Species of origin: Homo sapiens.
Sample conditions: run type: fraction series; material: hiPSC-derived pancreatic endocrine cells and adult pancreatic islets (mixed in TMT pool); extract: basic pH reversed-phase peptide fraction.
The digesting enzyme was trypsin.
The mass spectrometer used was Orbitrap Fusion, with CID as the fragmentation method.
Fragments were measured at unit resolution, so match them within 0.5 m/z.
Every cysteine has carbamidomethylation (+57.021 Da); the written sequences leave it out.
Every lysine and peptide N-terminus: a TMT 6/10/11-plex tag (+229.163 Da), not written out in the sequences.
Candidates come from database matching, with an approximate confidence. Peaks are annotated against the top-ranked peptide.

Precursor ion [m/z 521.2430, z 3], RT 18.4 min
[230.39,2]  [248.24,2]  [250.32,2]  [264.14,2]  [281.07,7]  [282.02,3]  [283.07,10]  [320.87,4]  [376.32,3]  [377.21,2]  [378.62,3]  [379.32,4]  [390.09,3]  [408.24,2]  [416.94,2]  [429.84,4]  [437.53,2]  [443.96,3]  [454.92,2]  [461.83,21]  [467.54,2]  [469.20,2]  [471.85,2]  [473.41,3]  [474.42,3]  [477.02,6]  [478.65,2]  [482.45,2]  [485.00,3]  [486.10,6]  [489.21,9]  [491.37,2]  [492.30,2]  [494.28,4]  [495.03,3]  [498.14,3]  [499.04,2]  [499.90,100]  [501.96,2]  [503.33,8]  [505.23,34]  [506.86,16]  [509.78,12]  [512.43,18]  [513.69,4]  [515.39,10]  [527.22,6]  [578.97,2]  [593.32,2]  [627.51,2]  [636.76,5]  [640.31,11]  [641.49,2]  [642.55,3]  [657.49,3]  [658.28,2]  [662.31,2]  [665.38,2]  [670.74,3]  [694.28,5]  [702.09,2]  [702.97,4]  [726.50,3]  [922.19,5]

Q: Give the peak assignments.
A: y7^2 = 461.83, b1 +C = 390.09, b2 +H = 527.22, b3 +L = 640.31, b8^2 = 636.76, b9^2 +D = 694.28, p-18^3 = 515.39, b3 iso1 = 641.49

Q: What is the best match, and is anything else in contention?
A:
1. CHLPVM[Oxidation]CEDR (90%)
2. CHLP[Oxidation]VMCEDR (5%)

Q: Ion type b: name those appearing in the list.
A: b1, b2, b3, b8 and b9.

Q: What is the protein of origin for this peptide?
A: H/ACA ribonucleoprotein complex subunit 2 (NHP2, Q9NX24), residues 92 to 101.